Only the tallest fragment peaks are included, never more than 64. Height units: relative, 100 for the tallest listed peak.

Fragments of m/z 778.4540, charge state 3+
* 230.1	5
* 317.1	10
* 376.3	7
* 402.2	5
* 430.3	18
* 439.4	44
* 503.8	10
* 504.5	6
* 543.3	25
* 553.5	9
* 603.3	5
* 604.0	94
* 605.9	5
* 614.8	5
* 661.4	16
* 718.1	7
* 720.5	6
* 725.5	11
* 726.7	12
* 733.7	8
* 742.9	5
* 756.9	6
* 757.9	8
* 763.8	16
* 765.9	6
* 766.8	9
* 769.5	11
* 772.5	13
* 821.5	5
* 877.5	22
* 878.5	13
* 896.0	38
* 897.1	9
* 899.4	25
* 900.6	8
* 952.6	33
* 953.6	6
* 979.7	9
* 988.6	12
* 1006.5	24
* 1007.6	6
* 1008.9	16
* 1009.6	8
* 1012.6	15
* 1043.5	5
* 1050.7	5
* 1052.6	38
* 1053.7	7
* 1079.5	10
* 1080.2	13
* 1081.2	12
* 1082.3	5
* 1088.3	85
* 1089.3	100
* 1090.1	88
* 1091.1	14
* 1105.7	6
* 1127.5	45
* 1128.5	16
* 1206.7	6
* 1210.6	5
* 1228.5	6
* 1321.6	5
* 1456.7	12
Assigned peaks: 604.0: y7²⁺, 1127.5: b7, 439.4: y4²⁺, 896.0: y11²⁺, 952.6: y12²⁺, 899.4: b5, 543.3: b3, 1006.5: y5, 877.5: y4, 430.3: b2, 1128.5: b7 13C, 1008.9: y13²⁺, 661.4: y8²⁺, 1012.6: b6, 772.5: p-H2O³⁺, 878.5: y4 13C, 988.6: y5-H2O, 1456.7: b10, 503.8: y5²⁺, 317.1: b1, 979.7: b13²⁺, 553.5: y6²⁺, 900.6: b5 13C, 376.3: y1, 718.1: y9²⁺, 1007.6: y5 13C, 1206.7: y7, 1105.7: y6, 1228.5: b8, 614.8: b8²⁺, 1210.6: b8-H2O, 402.2: a2, 1321.6: y8, 605.9: b8-H2O²⁺
Proposed peptides:
1. (+229.16)-SIIC(+125.05)QIDTVEGSK(+229.16)K(+229.16), 99%
Calculated mass: 2332.3281 Da; Error: +5.2 ppm; Intensity explained: 53%; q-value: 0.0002; Order taken from the database: C4-Q5, G11-K13

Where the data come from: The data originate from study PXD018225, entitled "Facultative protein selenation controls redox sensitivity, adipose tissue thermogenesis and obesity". The origin of the sample is Mus musculus. The study developed a mass spectrometric method to detect selenium incorporated into proteins in place of sulfur, focusing on thermogenic adipose tissue in mice. It examined facultative selenocysteine incorporation at cysteine sites such as UCP1 C253 and the effect of dietary selenium supplementation. Digestion protease: trypsin. Spectra were recorded on LTQ Orbitrap Velos using CID fragmentation. Fragment masses are of low resolution, good to about 0.5 m/z.